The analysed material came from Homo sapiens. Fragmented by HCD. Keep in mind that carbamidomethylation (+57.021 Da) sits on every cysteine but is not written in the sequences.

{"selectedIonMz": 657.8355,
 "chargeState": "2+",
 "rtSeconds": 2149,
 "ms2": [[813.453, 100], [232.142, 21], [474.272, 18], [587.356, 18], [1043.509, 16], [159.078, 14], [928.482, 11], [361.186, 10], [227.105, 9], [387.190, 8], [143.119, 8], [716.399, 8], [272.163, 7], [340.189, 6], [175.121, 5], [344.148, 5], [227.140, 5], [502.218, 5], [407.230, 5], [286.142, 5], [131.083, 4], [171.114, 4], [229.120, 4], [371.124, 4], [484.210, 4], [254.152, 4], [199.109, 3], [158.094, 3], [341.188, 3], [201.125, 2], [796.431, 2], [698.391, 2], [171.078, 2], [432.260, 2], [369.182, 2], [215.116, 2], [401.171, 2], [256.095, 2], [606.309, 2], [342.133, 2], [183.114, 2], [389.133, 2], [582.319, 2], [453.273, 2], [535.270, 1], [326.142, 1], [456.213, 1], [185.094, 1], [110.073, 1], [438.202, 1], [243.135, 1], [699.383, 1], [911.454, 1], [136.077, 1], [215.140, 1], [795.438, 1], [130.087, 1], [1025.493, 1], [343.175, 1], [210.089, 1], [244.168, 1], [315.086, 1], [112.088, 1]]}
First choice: TGLDDPEILEGR, probability 99%
Mods: none; Elemental formula: C55H91N15O22; Monoisotopic mass: 1313.6463 Da; Precursor error: +7.7 ppm; Backbone bonds with an ion: 10 of 11; Measured neutral mass: 1313.656 Da; Residues whose order the peaks leave open: T1-G2
What each peak is:
m/z 112.088: R-NH3 immonium
m/z 131.083: a2
m/z 143.119: GL-CO internal
m/z 158.094: y1-NH3
m/z 159.078: b2
m/z 171.114: GL internal
m/z 175.121: y1
m/z 199.109: PE-CO internal
m/z 201.125: LD-CO internal
m/z 215.116: y2-NH3
m/z 215.140: EI-CO internal
m/z 227.105: PE internal
m/z 229.120: LD internal
m/z 232.142: y2
m/z 243.135: EI internal
m/z 244.168: a3
m/z 254.152: b3-H2O
m/z 272.163: b3
m/z 286.142: GLD internal
m/z 340.189: PEI internal
m/z 342.133: DPE internal
m/z 343.175: y3-H2O
m/z 344.148: LDD internal
m/z 361.186: y3
m/z 369.182: b4-H2O
m/z 387.190: b4
m/z 401.171: GLDD internal
m/z 407.230: y7++
m/z 453.273: PEIL internal
m/z 474.272: y4
m/z 484.210: b5-H2O
m/z 502.218: b5
m/z 582.319: PEILE internal
m/z 587.356: y5
m/z 698.391: y6-H2O
m/z 716.399: y6
m/z 795.438: y7-H2O
m/z 796.431: y7-NH3
m/z 813.453: y7
m/z 911.454: y8-NH3
m/z 928.482: y8
m/z 1025.493: y9-H2O
m/z 1043.509: y9